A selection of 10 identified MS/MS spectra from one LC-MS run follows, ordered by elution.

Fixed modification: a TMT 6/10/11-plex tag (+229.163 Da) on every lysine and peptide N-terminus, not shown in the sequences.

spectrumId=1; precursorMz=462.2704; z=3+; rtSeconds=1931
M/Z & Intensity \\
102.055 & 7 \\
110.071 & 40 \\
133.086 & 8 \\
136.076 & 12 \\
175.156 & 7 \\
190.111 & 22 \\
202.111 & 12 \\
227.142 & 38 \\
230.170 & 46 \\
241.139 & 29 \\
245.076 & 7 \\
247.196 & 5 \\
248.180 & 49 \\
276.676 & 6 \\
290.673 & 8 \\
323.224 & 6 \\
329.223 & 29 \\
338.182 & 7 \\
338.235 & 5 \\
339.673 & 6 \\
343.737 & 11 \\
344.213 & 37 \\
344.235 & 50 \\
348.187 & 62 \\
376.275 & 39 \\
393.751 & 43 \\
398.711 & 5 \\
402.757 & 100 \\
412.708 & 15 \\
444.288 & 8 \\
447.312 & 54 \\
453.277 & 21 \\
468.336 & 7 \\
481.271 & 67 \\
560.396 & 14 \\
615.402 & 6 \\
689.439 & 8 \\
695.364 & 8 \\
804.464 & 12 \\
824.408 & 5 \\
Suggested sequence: NHVDELAK isolated at M+1 - 99%
Modified residues: only the fixed ones
Bond coverage: 7 of 7
Observed mass: 1383.789 Da (M+1 peak)
Ion assignments: 376.275 is y1+, 447.312 is y2+, 560.396 is y3+, 689.439 is y4+, 804.464 is y5+, 344.213 is b1+, 481.271 is b2+, 241.139 is b2++, 290.673 is b3++, 695.364 is b4+, 348.187 is b4++, 824.408 is b5+, 412.708 is b5++, 339.673 is b4-NH3++, 453.277 is a2+, 245.076 is int. DE, 102.055 is imm E, 110.071 is imm H, 230.170 is whole tag

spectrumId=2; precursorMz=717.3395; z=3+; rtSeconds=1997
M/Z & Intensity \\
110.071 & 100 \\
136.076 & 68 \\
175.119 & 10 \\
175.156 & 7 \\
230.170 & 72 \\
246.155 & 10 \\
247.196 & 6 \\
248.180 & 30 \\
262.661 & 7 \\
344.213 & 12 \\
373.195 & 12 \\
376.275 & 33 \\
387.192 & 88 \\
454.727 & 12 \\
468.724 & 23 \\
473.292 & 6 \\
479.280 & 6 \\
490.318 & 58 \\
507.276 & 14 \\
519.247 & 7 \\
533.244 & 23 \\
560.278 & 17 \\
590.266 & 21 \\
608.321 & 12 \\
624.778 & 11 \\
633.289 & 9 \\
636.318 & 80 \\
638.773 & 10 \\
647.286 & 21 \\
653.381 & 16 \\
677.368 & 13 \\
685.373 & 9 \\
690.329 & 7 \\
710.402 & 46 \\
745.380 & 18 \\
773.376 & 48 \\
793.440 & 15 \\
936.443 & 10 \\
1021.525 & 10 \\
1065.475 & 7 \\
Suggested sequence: NYEHYENNM[+15.9949]GYNK - 99%
Modified residues: oxidation on M9
Precursor mass error: +1.2 ppm
Bond coverage: 12 of 12
Observed mass: 2148.997 Da
Termini: one end was not made by the enzyme
Ion assignments: 376.275 is y1+, 490.318 is y2+, 653.381 is y3+, 710.402 is y4+, 344.213 is b1+, 507.276 is b2+, 636.318 is b3+, 773.376 is b4+, 387.192 is b4++, 936.443 is b5+, 468.724 is b5++, 1065.475 is b6+, 533.244 is b6++, 590.266 is b7++, 647.286 is b8++, 473.292 is y2-NH3+, 793.440 is y5-CH4SO+, 1021.525 is y7-CH4SO+, 638.773 is b8-NH3++, 479.280 is a2+, 608.321 is a3+, 745.380 is a4+, 110.071 is imm H, 136.076 is imm Y, 230.170 is whole tag

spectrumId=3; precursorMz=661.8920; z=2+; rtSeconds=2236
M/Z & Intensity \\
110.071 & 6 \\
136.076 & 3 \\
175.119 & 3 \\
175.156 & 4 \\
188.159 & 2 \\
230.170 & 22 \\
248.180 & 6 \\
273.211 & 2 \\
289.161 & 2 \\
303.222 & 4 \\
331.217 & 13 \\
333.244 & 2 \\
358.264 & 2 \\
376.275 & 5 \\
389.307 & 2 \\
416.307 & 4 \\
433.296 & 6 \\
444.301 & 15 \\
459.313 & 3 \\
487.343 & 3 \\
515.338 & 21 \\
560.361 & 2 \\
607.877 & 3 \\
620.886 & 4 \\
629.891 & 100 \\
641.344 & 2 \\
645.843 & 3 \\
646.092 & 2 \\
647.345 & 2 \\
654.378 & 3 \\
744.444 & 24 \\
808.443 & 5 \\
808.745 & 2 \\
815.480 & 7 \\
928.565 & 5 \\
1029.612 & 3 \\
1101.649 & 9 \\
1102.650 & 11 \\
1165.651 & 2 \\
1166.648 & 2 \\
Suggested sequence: TLAPSTM[+15.9949]K - 98%
Modified residues: oxidation on M7
Precursor mass error: +1.0 ppm
Bond coverage: 4 of 7
Observed mass: 1321.769 Da
Termini: one end was not made by the enzyme
Ion assignments: 376.275 is y1+, 808.443 is y5+, 331.217 is b1+, 444.301 is b2+, 515.338 is b3+, 358.264 is y1-H2O+, 459.313 is y2-CH4SO+, 560.361 is y3-CH4SO+, 744.444 is y5-CH4SO+, 815.480 is y6-CH4SO+, 928.565 is y7-CH4SO+, 303.222 is a1+, 416.307 is a2+, 487.343 is a3+, 629.891 is precursor-CH4SO++, 230.170 is whole tag

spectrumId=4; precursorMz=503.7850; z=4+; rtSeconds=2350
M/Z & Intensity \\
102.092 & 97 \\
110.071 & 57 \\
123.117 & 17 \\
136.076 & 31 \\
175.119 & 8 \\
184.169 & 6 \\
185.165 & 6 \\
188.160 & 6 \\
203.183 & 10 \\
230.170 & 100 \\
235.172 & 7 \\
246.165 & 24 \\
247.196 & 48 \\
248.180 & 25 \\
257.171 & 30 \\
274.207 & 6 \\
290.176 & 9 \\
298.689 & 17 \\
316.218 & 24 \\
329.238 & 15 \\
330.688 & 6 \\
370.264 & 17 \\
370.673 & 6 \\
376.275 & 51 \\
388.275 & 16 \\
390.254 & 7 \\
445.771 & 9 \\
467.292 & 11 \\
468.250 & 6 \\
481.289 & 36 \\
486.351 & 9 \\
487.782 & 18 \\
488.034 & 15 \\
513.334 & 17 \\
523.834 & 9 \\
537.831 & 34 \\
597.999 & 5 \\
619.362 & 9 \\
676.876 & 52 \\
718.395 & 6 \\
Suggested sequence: DKTSALYN[+0.9840]M[+15.9949]HK - 85%
Modified residues: deamidation on N8 and oxidation on M9
Precursor mass error: +4.6 ppm
Bond coverage: 7 of 10
Observed mass: 2011.111 Da
Ion assignments: 376.275 is y1+, 513.334 is y2+, 257.171 is y2++, 330.688 is y3++, 445.771 is b4++, 481.289 is b5++, 537.831 is b6++, 619.362 is b7++, 676.876 is b8++, 298.689 is y3-CH4SO++, 487.782 is precursor-CH4SO++++, 110.071 is imm H, 136.076 is imm Y, 230.170 is whole tag, 488.034 is precursor-CH4SO++++ isotope

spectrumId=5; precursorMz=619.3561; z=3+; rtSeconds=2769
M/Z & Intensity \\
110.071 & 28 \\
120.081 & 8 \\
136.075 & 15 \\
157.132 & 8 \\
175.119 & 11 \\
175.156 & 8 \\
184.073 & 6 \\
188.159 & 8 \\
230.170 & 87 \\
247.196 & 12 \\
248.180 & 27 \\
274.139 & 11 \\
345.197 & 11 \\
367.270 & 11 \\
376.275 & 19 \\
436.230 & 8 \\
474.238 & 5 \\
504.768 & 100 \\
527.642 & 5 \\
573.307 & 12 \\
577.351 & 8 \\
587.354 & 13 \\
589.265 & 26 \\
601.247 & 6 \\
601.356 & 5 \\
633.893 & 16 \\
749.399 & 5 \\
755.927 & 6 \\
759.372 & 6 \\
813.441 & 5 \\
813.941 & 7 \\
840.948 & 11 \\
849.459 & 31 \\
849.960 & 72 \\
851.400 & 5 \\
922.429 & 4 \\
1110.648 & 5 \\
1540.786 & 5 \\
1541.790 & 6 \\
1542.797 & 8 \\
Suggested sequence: DEDIGYAEKK isolated at M+1 - 99%
Modified residues: only the fixed ones
Bond coverage: 8 of 9
Observed mass: 1855.046 Da (M+1 peak)
Ion assignments: 376.275 is y1+, 367.270 is y2++, 577.351 is y6++, 633.893 is y7++, 755.927 is y9++, 345.197 is b1+, 474.238 is b2+, 589.265 is b3+, 759.372 is b5+, 922.429 is b6+, 136.075 is imm Y, 230.170 is whole tag

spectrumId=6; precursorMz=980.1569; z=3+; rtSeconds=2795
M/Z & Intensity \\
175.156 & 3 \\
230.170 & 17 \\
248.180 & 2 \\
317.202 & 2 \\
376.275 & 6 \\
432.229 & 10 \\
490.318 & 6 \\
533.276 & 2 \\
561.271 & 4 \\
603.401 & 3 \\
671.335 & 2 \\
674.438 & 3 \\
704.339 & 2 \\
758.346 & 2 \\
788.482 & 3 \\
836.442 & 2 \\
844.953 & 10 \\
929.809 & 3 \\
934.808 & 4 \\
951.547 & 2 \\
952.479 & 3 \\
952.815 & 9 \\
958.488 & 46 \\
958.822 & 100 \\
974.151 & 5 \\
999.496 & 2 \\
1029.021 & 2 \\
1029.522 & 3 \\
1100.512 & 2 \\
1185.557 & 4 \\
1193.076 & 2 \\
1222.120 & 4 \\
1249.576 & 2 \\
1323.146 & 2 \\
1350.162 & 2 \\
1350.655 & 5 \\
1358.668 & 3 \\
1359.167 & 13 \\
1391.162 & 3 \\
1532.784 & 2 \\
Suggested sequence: SDEM[+15.9949]NLQADRPNQQNYNALNK isolated at M+1 - 90%; or SDEM[+15.9949]N[+0.9840]LQADRPNQQNYNALNK - 5%
The extra dalton could be deamidation or an isotope peak.
Modified residues: oxidation on M4
Bond coverage: 10 of 20
Observed mass: 2937.449 Da (M+1 peak)
Ion assignments, assuming the first: 376.275 is y1+, 490.318 is y2+, 603.401 is y3+, 674.438 is y4+, 788.482 is y5+, 951.547 is y6+, 844.953 is y12++, 317.202 is b1+, 432.229 is b2+, 561.271 is b3+, 836.442 is y12-NH3++, 758.346 is b5-CH4SO+, 999.496 is b7-CH4SO+, 1185.557 is b9-CH4SO+, 533.276 is a3+, 958.488 is precursor-CH4SO+++, 974.151 is precursor-NH3+++, 230.170 is whole tag, 958.822 is precursor-CH4SO+++ isotope

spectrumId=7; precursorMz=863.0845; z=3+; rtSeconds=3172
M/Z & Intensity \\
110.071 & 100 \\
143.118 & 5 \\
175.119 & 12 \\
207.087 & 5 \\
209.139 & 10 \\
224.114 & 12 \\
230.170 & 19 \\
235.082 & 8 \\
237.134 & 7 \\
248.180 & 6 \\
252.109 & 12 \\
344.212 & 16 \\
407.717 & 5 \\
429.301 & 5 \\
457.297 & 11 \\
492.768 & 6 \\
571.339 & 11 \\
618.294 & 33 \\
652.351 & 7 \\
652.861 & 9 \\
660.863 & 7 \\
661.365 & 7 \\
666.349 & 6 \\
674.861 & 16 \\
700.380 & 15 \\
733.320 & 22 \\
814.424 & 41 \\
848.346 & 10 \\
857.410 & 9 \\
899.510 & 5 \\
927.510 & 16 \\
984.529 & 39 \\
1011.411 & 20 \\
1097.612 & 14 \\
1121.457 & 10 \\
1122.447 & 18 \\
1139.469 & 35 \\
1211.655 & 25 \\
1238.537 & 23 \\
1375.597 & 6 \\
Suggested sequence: NINENIGINHVQYDDQNNSR isolated at M+1 - 90%
Modified residues: only the fixed ones
Bond coverage: 16 of 19
Observed mass: 2586.232 Da (M+1 peak)
Ion assignments: 175.119 is y1+, 618.294 is y5+, 733.320 is y6+, 848.346 is y7+, 1011.411 is y8+, 1139.469 is y9+, 1238.537 is y10+, 1375.597 is y11+, 344.212 is b1+, 457.297 is b2+, 571.339 is b3+, 700.380 is b4+, 814.424 is b5+, 927.510 is b6+, 984.529 is b7+, 1097.612 is b8+, 1211.655 is b9+, 674.861 is b10++, 1121.457 is y9-H2O+, 1122.447 is y9-NH3+, 666.349 is b10-NH3++, 429.301 is a2+, 899.510 is a6+, 209.139 is int. HV-CO, 224.114 is int. NH-CO, 237.134 is int. HV, 252.109 is int. NH, 110.071 is imm H, 230.170 is whole tag

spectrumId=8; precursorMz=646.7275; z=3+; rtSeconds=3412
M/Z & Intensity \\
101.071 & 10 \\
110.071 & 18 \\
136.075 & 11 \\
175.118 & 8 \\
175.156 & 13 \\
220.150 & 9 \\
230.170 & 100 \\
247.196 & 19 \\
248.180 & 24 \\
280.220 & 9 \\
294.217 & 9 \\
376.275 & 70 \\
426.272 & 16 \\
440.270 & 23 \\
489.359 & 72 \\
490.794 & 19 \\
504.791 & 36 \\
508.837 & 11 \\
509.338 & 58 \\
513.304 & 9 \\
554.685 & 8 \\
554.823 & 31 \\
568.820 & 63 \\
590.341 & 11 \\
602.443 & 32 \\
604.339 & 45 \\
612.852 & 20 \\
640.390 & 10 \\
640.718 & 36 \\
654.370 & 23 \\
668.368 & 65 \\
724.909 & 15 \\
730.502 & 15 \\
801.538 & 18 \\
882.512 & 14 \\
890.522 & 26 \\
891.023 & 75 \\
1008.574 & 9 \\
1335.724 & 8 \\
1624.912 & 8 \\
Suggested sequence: KYEEQAQILK isolated at M+1 - 99%
Modified residues: only the fixed ones
Bond coverage: 8 of 9
Observed mass: 1937.161 Da (M+1 peak)
Ion assignments: 376.275 is y1+, 489.359 is y2+, 602.443 is y3+, 730.502 is y4+, 801.538 is y5+, 294.217 is b1++, 440.270 is b3++, 1008.574 is b4+, 504.791 is b4++, 568.820 is b5++, 604.339 is b6++, 1335.724 is b7+, 668.368 is b7++, 724.909 is b8++, 640.390 is precursor-H2O+++, 640.718 is precursor-NH3+++, 426.272 is int. AQIL, 101.071 is imm Q, 136.075 is imm Y, 230.170 is whole tag

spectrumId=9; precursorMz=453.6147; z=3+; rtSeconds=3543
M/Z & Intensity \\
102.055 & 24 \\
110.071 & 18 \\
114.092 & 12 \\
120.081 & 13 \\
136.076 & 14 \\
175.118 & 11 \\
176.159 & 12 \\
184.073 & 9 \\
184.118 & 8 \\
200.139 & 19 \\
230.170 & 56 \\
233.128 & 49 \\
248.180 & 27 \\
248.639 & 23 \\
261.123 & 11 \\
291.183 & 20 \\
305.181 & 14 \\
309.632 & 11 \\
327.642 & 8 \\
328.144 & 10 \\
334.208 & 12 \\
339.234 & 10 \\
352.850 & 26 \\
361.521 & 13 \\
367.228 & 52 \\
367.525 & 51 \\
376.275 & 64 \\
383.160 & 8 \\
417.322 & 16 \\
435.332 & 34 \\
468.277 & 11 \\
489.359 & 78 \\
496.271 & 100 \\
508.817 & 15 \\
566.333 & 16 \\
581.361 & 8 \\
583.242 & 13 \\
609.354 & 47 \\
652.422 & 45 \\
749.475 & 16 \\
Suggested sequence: HELPYLK isolated at M+1 - 99%
Modified residues: only the fixed ones
Bond coverage: 6 of 6
Observed mass: 1357.822 Da (M+1 peak)
Ion assignments: 376.275 is y1+, 489.359 is y2+, 652.422 is y3+, 749.475 is y4+, 367.228 is b1+, 184.118 is b1++, 496.271 is b2+, 248.639 is b2++, 609.354 is b3+, 305.181 is b3++, 339.234 is a1+, 468.277 is a2+, 581.361 is a3+, 233.128 is int. PY-CO, 261.123 is int. PY, 102.055 is imm E, 110.071 is imm H, 136.076 is imm Y, 230.170 is whole tag

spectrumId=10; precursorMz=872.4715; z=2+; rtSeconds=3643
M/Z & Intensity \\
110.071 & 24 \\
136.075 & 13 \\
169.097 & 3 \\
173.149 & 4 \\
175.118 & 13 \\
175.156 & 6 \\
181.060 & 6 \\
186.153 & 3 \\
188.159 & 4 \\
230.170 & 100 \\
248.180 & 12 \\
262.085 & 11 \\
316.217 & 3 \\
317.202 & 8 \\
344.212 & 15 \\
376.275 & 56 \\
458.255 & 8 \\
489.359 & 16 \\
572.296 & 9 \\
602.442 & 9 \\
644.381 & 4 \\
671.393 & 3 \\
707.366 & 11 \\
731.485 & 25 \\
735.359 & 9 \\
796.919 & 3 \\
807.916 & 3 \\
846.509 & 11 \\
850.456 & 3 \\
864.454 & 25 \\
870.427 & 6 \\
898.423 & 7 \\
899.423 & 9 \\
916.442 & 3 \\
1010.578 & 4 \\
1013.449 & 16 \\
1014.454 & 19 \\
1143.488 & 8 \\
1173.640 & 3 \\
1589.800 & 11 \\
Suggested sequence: NNNYYN[+0.9840]EIIK - 99%
Modified residues: deamidation on N6
Precursor mass error: +2.3 ppm
Bond coverage: 9 of 9
Observed mass: 1742.928 Da
Ion assignments: 376.275 is y1+, 489.359 is y2+, 602.442 is y3+, 731.485 is y4+, 846.509 is y5+, 344.212 is b1+, 458.255 is b2+, 572.296 is b3+, 735.359 is b4+, 898.423 is b5+, 1013.449 is b6+, 316.217 is a1+, 707.366 is a4+, 870.427 is a5+, 136.075 is imm Y, 230.170 is whole tag, 1014.454 is b6+ isotope

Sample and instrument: The sample was taken from Plasmodium falciparum. The study characterises the rhoptry protein ARO and its interacting protein AIP in Plasmodium falciparum and their role in red blood cell invasion. Proximity biotinylation (DiQ-BioID) was used: parasites expressing PfAIP-2xFKBP-GFP and a mCherry-FRB-BirA* ligase were split into rapalog-treated and untreated cultures, biotinylated proteins were enriched and compared by TMT labelling. The sample: material: schizont-infected erythrocytes; genotype: PfAIP-2xFKBP-GFP with mCherry-FRB-BirA* ligase; extract: streptavidin enrichment of biotinylated proteins; method: TMT labelling, nanoLC-MS/MS Q Exactive Plus, positive DDA; mixed samples: rapalog-treated and untreated. Peptides were produced with trypsin as the protease.